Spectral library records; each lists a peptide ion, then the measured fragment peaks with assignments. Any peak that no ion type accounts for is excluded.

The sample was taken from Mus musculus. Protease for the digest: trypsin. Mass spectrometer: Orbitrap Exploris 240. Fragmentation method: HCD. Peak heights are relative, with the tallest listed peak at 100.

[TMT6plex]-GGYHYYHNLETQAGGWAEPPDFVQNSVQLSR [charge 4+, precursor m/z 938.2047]
110.071 (49) H immonium
120.081 (17) F immonium
136.076 (22) Y immonium
159.091 (59) W immonium
175.119 (81) y1
213.087 (16) internal-PD
230.170 (69) intact tag
310.140 (16) internal-PPD
345.197 (39) y6++
360.156 (16) internal-PDF
429.212 (14) internal-VQNS
611.281 (31) b8++
644.334 (16) b4
667.826 (21) b9++
689.396 (14) y6
695.358 (12) y12++
732.348 (44) b10++
743.885 (100) y13++
773.864 (19) b11-H2O++
782.877 (15) b11++
803.436 (29) y7
807.405 (26) b5
837.896 (14) b12-H2O++
846.902 (14) b12++
882.424 (13) b13++
910.931 (11) b14++
911.429 (20) b14++ isotope
931.495 (32) y8
970.462 (17) b6
1030.561 (11) y9
1132.522 (12) b18++
1177.636 (21) y10
1292.658 (13) y11
1389.714 (34) y12
1486.766 (36) y13
Certainty: 99%